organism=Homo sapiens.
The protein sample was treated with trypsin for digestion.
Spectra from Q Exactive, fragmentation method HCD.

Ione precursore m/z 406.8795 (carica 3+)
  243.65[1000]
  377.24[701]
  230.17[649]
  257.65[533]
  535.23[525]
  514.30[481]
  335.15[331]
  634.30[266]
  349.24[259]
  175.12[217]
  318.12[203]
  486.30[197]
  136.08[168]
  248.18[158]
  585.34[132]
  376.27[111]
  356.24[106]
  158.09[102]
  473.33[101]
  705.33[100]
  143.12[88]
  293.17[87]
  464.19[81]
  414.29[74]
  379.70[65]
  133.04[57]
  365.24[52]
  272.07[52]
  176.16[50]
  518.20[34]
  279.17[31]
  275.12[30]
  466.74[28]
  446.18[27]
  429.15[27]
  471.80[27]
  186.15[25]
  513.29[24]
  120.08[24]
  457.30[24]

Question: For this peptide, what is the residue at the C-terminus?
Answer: R (arginine).

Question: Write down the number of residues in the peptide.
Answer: 8 residues in total.

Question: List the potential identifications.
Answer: (+229.16)-FHAVAEC(+57.02)R
Reliability: almost certain

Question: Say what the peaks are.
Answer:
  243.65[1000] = none
  377.24[701] = b1
  230.17[649] = intact tag
  257.65[533] = b2++
  535.23[525] = y4
  514.30[481] = b2
  335.15[331] = y2
  634.30[266] = y5
  349.24[259] = a1
  175.12[217] = y1
  318.12[203] = y2-NH3
  486.30[197] = a2
  136.08[168] = none
  248.18[158] = none
  585.34[132] = b3
  376.27[111] = none
  356.24[106] = none
  158.09[102] = y1-NH3
  473.33[101] = none
  705.33[100] = y6
  143.12[88] = none
  293.17[87] = b3++
  464.19[81] = y3
  414.29[74] = none
  379.70[65] = none
  133.04[57] = immonium C(cam)
  365.24[52] = none
  272.07[52] = none
  176.16[50] = none
  518.20[34] = y4-NH3
  279.17[31] = none
  275.12[30] = none
  466.74[28] = none
  446.18[27] = y3-H2O
  429.15[27] = none
  471.80[27] = none
  186.15[25] = none
  513.29[24] = none
  120.08[24] = immonium F
  457.30[24] = none

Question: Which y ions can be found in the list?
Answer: y1, y2, y3, y4, y5 and y6.

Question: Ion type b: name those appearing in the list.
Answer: b1, b2 and b3.